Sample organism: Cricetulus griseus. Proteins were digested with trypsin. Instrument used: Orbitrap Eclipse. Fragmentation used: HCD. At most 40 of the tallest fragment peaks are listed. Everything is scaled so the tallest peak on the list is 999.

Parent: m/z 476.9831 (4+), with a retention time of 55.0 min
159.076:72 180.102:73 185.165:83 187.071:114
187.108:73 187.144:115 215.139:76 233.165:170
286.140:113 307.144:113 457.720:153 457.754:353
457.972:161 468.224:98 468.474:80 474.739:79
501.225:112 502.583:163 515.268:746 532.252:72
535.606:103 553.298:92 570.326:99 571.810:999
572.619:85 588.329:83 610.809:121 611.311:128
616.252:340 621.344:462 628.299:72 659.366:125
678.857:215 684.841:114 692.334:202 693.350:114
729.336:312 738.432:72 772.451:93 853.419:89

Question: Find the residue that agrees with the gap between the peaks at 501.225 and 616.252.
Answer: A difference of 115.027 is observed; it matches asparagine (N) with deamidation, residue mass 115.027.

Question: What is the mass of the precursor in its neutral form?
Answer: 1903.903 Da = 4 × (m/z − 1.00728).

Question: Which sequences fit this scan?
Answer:
#1 DGQVHLFEHILN(deam)GHC(cam)K	99%

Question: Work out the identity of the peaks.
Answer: {"307.144": "y2", "501.225": "y4", "616.252": "y5", "729.336": "y6", "628.299": "y10(2+)", "684.841": "y11(2+)", "502.583": "y12(3+)", "535.606": "y13(3+)", "532.252": "b9(2+)", "286.140": "int(LN(deam)G)"}

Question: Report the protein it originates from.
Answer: WD repeat-containing protein 43 (Wdr43, A0A8C2QNL9), residues 292 to 307 (shared; other genes: 1).

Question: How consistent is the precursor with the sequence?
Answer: Taking 476.9823 as the calculated m/z, the error equals +1.8 ppm.